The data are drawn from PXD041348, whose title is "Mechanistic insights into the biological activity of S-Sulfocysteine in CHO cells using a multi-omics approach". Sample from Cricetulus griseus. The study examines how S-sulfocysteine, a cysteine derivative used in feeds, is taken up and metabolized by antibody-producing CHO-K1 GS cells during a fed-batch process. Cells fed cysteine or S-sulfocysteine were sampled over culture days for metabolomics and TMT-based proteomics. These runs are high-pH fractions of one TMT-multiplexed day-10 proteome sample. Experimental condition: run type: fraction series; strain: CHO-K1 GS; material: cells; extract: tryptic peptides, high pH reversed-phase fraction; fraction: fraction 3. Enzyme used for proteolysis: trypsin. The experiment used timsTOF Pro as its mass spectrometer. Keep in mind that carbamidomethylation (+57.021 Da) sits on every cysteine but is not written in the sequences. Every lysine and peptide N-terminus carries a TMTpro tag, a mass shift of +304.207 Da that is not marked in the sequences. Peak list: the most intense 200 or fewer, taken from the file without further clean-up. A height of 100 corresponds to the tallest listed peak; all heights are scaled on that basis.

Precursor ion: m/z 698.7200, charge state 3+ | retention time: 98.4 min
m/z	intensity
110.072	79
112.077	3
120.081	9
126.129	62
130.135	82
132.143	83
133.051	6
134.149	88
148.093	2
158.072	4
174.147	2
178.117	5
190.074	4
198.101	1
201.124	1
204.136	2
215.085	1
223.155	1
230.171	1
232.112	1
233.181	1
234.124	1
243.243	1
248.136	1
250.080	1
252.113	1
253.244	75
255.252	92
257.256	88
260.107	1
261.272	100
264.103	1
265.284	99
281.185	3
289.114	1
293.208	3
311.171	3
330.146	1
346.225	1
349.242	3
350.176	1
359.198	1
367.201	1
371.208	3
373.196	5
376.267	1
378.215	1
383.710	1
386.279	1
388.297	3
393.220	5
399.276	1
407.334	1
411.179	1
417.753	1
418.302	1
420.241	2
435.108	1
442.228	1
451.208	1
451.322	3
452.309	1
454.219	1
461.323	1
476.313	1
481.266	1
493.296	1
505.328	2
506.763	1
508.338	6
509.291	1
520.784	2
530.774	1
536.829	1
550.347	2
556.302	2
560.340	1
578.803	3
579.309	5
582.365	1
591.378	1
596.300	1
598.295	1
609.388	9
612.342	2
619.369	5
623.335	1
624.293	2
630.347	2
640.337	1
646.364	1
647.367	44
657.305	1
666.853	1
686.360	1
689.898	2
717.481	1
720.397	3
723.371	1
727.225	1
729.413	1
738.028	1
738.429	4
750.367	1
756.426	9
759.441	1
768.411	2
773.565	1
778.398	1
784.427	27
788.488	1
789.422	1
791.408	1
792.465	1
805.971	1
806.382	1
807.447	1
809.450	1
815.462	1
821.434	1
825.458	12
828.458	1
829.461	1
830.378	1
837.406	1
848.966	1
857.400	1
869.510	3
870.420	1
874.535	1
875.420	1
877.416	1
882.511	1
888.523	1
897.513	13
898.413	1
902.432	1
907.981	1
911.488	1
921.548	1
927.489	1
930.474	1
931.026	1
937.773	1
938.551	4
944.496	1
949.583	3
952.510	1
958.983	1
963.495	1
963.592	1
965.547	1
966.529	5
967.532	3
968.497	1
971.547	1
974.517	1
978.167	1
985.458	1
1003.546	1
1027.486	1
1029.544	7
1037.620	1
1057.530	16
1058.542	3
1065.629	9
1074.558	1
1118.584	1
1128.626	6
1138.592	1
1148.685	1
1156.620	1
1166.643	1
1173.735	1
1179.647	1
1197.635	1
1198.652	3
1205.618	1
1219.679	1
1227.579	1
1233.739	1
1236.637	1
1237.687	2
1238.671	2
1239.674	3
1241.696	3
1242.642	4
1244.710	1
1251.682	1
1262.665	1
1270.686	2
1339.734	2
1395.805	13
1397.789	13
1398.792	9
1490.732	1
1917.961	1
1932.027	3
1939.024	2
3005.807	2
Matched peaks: 451.32: y(1) | 508.34: y(2) | 609.39: y(3) | 738.43: y(4) | 825.46: y(5) | 938.55: y(6) | 1037.62: y(7) | 1197.64: y(8) | 420.24: b(1) | 647.37: b(3) | 784.43: b(4) | 897.51: b(5) | 1057.53: b(6) | 1156.62: b(7) | 578.80: b(7)(2+) | 591.38: y(3)-H2O | 807.45: y(5)-H2O | 1179.65: y(8)-H2O | 630.35: b(3)-NH3 | 383.71: b(4)-H2O(2+) | 1138.59: b(7)-H2O | 1251.68: b(8)-H2O | 505.33: a(2) | 619.37: a(3) | 756.43: a(4) | 869.51: a(5) | 1029.54: a(6) | 411.18: internal HIC | 110.07: immonium H | 126.13: reporter ion | 130.14: reporter ion | 132.14: reporter ion | 134.15: reporter ion | 579.31: b(7)(2+) isotope | 1058.54: b(6) isotope
Shortlist:
1) DLNHICVISETGK (confidence 0.99)
PTMs: only the fixed ones | Elemental formula: C78[13C]14H154N20[15N]4O28S | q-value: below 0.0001